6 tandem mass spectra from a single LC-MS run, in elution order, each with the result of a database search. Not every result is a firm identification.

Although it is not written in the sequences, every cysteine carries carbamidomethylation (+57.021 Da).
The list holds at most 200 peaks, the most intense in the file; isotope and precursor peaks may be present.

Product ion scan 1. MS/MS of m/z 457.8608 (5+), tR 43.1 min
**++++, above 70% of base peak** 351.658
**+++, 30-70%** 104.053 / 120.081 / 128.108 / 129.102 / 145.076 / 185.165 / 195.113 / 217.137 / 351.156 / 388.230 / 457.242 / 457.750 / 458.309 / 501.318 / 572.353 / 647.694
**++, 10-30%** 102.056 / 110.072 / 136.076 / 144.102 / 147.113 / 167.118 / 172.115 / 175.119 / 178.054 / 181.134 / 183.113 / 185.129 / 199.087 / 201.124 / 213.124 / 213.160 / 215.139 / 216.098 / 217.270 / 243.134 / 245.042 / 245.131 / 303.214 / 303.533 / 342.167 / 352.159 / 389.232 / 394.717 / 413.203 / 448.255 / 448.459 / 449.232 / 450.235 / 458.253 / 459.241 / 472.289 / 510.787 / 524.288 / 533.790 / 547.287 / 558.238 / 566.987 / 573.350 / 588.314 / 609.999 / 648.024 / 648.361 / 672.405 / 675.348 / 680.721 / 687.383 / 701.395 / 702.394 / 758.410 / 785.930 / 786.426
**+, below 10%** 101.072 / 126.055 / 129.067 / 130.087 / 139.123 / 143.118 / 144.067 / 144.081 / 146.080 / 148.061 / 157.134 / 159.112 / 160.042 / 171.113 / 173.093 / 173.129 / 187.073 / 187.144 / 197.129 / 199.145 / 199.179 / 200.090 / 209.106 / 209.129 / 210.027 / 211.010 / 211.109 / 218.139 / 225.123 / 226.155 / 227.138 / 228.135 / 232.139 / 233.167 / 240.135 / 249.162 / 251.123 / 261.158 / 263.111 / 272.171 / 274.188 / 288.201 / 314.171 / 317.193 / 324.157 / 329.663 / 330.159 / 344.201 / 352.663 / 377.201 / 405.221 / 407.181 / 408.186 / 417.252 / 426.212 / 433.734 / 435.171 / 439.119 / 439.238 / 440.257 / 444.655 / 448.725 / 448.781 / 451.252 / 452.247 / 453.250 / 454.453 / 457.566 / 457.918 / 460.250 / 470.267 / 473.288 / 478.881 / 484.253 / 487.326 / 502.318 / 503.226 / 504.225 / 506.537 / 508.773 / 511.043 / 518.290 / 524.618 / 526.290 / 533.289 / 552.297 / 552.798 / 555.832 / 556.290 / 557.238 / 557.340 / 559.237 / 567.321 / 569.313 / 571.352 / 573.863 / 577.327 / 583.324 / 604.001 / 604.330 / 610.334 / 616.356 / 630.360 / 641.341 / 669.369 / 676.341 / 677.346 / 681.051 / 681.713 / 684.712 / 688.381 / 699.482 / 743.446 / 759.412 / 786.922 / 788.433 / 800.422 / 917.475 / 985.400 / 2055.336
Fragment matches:
101.072 imm(Q)
102.056 imm(E)
104.053 imm(M)
175.119 y1
217.137 a2
218.139 a2 isotope
245.131 b2
303.214 y2
329.663 y5-NH3++
344.201 b3
394.717 y6++
449.232 y11+++
508.773 y8++
524.288 y13+++
524.618 y13+++ isotope
547.287 y4
552.297 y9++
552.798 y9++ isotope
566.987 y14+++
567.321 y14+++ isotope
609.999 y15+++
610.334 y15+++ isotope
647.694 y16+++
648.024 y16+++ isotope
648.361 y16+++ 2nd isotope
675.348 y5
680.721 y17+++
681.051 y17+++ isotope
785.930 y13++
786.426 y13++ isotope
786.922 y13++ 2nd isotope
788.433 y6
917.475 y7
Top hit: MIVIEKPKIESVEIQEDKR at M+1
Match probability: 99%
Protein: DNA-directed RNA polymerase subunit alpha (rpoA, A0ABT6TAV5)

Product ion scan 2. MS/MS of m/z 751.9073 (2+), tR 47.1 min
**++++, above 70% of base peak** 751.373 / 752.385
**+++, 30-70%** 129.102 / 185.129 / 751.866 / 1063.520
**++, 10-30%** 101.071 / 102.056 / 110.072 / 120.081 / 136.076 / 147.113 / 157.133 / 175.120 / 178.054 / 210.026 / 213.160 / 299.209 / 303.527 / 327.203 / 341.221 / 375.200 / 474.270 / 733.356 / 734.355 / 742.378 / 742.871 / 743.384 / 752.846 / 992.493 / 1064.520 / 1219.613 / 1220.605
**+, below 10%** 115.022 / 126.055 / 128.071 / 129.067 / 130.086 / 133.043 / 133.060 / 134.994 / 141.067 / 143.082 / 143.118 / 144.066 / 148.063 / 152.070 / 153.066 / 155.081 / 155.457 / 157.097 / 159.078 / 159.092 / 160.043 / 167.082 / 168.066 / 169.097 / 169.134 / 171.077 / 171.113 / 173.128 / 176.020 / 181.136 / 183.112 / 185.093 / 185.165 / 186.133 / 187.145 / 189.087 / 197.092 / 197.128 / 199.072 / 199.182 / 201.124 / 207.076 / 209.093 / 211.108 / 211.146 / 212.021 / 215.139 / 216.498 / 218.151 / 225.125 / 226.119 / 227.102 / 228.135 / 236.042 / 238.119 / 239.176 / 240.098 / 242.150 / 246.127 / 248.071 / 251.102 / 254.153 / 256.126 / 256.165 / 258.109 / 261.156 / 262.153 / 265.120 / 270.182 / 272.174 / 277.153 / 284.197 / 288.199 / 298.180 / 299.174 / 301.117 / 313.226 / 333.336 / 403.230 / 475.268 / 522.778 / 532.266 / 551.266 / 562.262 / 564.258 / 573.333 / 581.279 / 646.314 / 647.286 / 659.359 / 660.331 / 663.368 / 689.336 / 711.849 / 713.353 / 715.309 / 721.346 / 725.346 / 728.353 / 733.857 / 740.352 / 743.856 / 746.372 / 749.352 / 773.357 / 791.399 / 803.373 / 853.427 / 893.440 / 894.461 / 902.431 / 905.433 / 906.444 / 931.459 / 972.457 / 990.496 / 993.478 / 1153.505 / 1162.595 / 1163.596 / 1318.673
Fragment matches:
129.102 y1-H2O
130.086 y1-NH3
147.113 y1
157.133 a2
159.092 imm(W)
185.129 b2
186.133 b2 isotope
228.135 internal-AVG
256.165 internal-VGV
261.156 y2
284.197 b3
313.226 a4
327.203 internal-AVGV
341.221 b4
375.200 y3
474.270 y4
532.266 y9++
573.333 y5
791.399 y6
905.433 y7
906.444 y7 isotope
992.493 y8
1063.520 y9
1064.520 y9 isotope
1162.595 y10
1163.596 y10 isotope
1219.613 y11
1220.605 y11 isotope
1318.673 y12
Top hit: IAVGVASNW(diox)VVNNK
Match probability: 85%
Mass error: +7.4 ppm
Protein: ABC transporter substrate-binding protein (KB449_10490, A0ABT6TEX3)

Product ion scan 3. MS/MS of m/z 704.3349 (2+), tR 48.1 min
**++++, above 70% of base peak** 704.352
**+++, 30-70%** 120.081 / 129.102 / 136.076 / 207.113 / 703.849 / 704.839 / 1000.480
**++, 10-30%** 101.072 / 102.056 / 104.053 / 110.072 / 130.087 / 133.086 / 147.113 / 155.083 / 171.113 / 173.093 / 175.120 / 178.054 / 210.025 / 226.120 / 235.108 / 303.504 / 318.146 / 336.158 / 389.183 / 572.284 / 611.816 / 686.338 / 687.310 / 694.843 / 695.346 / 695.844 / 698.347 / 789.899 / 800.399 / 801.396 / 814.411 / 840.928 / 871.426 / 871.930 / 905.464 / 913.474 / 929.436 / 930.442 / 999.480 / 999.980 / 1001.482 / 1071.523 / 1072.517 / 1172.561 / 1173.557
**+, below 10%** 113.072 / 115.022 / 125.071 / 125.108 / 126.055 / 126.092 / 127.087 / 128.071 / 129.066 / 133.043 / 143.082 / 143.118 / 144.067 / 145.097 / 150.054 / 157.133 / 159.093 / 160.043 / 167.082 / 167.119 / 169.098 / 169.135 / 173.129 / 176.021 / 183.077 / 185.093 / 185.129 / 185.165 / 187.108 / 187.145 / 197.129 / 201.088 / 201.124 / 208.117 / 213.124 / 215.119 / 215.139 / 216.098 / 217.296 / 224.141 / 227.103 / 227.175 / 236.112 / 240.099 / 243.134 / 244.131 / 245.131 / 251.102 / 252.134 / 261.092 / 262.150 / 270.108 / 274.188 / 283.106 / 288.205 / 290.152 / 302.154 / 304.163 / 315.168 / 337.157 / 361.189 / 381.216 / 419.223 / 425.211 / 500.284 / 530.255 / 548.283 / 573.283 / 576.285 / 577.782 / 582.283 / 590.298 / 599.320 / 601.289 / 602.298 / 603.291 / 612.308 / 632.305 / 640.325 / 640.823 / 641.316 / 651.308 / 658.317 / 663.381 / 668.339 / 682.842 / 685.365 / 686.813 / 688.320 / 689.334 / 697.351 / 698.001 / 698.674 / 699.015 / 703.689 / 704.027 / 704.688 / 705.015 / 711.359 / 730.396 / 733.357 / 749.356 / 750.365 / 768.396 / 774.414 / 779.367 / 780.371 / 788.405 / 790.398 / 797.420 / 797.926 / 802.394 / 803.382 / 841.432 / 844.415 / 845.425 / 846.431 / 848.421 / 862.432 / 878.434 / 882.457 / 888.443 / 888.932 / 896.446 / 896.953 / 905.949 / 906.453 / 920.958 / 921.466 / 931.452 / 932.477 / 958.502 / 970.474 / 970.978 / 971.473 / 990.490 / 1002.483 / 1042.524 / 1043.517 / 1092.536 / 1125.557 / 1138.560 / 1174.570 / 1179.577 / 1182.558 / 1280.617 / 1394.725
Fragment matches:
102.056 imm(E)
120.081 imm(F)
136.076 imm(Y)
175.120 y1
207.113 a2
208.117 a2 isotope
226.120 internal-TAA-H2O
235.108 b2
236.112 b2 isotope
244.131 internal-TAA
262.150 y2
318.146 b3-H2O
336.158 b3
337.157 b3 isotope
389.183 b4-H2O
425.211 y3
572.284 y4
573.283 y4 isotope
577.782 y10-H2O++
687.310 y5
688.320 y5 isotope
694.843 prec-H2O++
695.346 prec-H2O++ isotope
695.844 prec-H2O++ 2nd isotope
800.399 y6
801.396 y6 isotope
802.394 y6 2nd isotope
929.436 y7
930.442 y7 isotope
931.452 y7 2nd isotope
1000.480 y8
1001.482 y8 isotope
1002.483 y8 2nd isotope
1071.523 y9
1072.517 y9 isotope
1172.561 y10
1173.557 y10 isotope
1174.570 y10 2nd isotope
Top hit: AYTAAEIDFYSR at M+1
Match probability: 99%
Protein: Aminodeoxyfutalosine synthase (mqnE, A0ABT6TD64)

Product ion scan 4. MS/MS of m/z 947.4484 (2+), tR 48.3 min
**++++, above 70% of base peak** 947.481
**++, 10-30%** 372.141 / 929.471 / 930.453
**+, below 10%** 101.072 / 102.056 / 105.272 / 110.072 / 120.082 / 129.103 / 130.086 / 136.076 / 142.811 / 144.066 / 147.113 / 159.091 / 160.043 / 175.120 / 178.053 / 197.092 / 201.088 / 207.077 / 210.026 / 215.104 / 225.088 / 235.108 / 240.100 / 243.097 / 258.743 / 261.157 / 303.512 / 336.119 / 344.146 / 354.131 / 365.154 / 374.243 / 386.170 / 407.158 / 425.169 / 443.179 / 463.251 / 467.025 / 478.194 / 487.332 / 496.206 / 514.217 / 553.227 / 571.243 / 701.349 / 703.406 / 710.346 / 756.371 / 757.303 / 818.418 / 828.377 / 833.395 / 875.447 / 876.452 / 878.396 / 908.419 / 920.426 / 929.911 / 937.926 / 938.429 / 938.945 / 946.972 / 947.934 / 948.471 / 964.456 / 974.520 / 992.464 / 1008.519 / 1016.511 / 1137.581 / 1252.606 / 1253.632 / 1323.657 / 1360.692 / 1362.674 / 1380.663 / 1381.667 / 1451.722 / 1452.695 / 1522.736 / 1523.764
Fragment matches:
102.056 imm(E)
129.103 y1-H2O
130.086 y1-NH3
136.076 imm(Y)
144.066 a1
147.113 y1
201.088 internal-AE
215.104 a2
225.088 b2-H2O
243.097 b2
261.157 y2
344.146 a3
354.131 b3-H2O
372.141 b3
374.243 y3
407.158 internal-GADY
425.169 b4-H2O
443.179 b4
487.332 y4
496.206 b5-H2O
514.217 b5
553.227 b6-H2O
571.243 b6
703.406 y6
757.303 b8
818.418 y7
875.447 y8
876.452 y8 isotope
938.945 prec-NH3++
974.520 y9
1137.581 y10
1252.606 y11
1323.657 y12
1362.674 y13-H2O
1380.663 y13
1381.667 y13 isotope
1451.722 y14
1522.736 y15
Top hit: (ac)-EAEAAGADYVGDTDLINK
Match probability: 60%

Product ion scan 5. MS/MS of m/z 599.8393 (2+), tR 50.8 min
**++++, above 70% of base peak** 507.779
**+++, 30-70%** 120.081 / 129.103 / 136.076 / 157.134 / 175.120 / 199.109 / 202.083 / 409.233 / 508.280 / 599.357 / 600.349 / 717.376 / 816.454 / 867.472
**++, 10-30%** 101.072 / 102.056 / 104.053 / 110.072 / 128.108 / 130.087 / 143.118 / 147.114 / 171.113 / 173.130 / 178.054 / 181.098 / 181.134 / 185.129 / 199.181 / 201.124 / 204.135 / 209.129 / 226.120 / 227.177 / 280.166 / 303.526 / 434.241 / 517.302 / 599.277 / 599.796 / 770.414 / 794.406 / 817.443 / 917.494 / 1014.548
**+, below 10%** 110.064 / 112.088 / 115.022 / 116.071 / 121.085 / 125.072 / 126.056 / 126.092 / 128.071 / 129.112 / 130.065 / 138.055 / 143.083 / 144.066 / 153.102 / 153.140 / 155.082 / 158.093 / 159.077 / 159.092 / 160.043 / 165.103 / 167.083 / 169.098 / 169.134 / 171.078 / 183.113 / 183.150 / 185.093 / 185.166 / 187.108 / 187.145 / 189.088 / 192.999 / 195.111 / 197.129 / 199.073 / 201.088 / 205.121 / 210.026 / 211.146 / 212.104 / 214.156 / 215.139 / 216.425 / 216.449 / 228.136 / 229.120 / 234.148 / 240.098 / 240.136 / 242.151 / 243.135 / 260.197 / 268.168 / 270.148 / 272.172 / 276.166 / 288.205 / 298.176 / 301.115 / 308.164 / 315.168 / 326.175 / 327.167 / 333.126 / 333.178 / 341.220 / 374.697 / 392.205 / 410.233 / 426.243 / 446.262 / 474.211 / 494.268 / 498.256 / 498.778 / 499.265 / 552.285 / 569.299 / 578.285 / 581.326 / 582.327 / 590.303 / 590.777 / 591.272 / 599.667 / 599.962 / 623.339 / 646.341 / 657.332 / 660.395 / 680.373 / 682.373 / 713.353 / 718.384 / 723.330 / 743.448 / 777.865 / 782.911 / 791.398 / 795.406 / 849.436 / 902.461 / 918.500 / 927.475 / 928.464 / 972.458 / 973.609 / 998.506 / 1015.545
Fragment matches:
102.056 imm(E)
129.103 y1-H2O
130.087 y1-NH3
147.114 y1
157.134 a2
185.129 b2
187.108 y2-NH3
204.135 y2
280.166 internal-PTV-H2O
298.176 internal-PTV
315.168 y3-H2O
333.178 y3
498.778 y10-H2O++
507.779 y10++
508.280 y10++ isotope
646.341 y6
717.376 y7
718.384 y7 isotope
816.454 y8
917.494 y9
918.500 y9 isotope
1014.548 y10
1015.545 y10 isotope
Top hit: ALPTVAE(me)AVEGK
Match probability: 55%

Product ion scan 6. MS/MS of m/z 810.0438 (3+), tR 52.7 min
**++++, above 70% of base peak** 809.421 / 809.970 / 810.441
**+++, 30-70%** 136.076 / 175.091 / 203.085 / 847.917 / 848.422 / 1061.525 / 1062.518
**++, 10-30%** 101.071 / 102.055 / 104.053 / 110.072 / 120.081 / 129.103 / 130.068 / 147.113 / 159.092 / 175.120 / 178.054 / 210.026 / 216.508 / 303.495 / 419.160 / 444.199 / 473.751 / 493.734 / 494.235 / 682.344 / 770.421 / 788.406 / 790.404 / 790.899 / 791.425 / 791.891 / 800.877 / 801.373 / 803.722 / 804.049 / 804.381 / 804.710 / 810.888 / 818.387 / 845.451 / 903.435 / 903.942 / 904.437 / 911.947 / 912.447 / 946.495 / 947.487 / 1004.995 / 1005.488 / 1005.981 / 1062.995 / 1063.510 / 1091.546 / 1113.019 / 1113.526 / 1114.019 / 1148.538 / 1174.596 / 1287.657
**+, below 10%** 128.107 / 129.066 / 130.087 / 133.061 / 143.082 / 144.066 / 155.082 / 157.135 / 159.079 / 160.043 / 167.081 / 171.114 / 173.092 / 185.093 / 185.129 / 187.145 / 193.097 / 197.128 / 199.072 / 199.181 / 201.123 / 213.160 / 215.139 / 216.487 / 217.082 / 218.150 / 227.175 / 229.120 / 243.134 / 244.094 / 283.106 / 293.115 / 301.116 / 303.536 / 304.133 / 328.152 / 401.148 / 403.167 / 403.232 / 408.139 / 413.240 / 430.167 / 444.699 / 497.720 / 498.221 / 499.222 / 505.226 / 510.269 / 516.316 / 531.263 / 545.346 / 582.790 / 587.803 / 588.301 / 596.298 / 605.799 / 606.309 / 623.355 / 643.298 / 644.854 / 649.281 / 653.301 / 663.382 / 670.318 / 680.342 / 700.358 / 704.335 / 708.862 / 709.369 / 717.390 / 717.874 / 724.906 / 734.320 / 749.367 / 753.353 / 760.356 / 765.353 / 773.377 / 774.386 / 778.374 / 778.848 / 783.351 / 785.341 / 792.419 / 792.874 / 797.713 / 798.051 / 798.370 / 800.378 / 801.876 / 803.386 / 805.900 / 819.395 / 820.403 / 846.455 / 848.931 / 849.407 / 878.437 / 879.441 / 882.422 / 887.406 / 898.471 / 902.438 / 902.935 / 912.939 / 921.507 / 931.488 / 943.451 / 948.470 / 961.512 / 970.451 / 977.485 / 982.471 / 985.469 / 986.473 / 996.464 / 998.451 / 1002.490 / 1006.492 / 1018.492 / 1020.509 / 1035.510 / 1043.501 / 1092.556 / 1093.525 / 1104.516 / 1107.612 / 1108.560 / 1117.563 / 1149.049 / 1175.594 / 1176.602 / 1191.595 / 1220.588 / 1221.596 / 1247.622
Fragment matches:
101.071 imm(Q)
102.055 imm(E)
104.053 imm(M)
136.076 imm(Y)
159.092 imm(W)
175.091 a2
175.120 y1
203.085 b2
244.094 internal-AGD
301.116 internal-GAGD
304.133 b3
401.148 b4-H2O
408.139 internal-DYE
419.160 b4
473.751 y9++
531.263 y10++
545.346 y4
587.803 y11++
588.301 y11++ isotope
700.358 y6-NH3
708.862 y13++
709.369 y13++ isotope
717.390 y6
770.421 y7-H2O
790.404 y14++
790.899 y14++ isotope
845.451 y8
846.455 y8 isotope
847.917 y15++
848.422 y15++ isotope
848.931 y15++ 2nd isotope
903.435 y16-NH3++
903.942 y16-NH3++ isotope
904.437 y16-NH3++ 2nd isotope
911.947 y16++
912.447 y16++ isotope
946.495 y9
996.464 y17-NH3++
1004.995 y17++
1005.488 y17++ isotope
1005.981 y17++ 2nd isotope
1043.501 y10-H2O
1061.525 y10
1104.516 y19-NH3++
1113.019 y19++
1113.526 y19++ isotope
1114.019 y19++ 2nd isotope
1148.538 y20++
1149.049 y20++ isotope
1174.596 y11
1175.594 y11 isotope
1176.602 y11 2nd isotope
Top hit: MATDWQDYELIDTGAGDKLER at M+1
Match probability: 99%
Protein: Class I SAM-dependent methyltransferase (KB449_11400, A0ABT6TFF1)

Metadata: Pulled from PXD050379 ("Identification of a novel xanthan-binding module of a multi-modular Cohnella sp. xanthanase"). Sample source (organism): Cohnella sp. Experimental condition: strain: 56 VKM B-36720; genome: JAZDQE000000000; material: culture supernatant (secretome); extract: in-gel tryptic digest. Protease used: trypsin. Instrument: Q Exactive HF, HCD.